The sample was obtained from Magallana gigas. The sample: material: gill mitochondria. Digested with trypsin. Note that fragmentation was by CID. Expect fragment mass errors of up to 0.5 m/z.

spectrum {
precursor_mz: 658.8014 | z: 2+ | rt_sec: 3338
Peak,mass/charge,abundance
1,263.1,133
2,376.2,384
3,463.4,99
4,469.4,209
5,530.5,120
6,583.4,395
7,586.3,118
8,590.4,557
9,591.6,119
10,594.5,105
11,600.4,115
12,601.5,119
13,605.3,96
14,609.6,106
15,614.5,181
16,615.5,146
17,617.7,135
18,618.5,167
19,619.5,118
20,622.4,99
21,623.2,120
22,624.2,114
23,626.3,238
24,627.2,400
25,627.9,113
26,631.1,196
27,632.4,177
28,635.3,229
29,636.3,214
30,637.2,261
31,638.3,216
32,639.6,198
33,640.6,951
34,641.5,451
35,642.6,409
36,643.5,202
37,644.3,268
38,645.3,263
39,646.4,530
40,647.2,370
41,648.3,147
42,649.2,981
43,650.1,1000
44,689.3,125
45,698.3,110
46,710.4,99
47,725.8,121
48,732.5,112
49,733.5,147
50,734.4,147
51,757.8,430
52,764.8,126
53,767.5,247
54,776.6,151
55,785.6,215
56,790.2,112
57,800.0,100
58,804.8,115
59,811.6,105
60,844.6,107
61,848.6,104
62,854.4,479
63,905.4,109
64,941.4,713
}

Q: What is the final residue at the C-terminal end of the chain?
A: Arginine (R).

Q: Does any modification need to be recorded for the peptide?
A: Yes, modified as follows: oxidation on M1 and oxidation on M10.

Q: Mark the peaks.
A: y3 +FM(ox)R at 469.4, y4 +N at 583.4, y6 +LA at 767.5, y7 +S at 854.4, y8 +S at 941.4, b2 +M(ox)D at 263.1, b3 +L at 376.2, b4 +S at 463.4, b7 +SLA at 734.4, b8 +N at 848.6, precursor-H2O++ at 650.1

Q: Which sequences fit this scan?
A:
1. M(ox)DLSSLANFM(ox)R, almost certain, 99%

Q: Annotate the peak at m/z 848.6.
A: The peak at m/z 848.6 is the ion b8, which here means the first 8 residues (MDLSSLAN), charge 1+.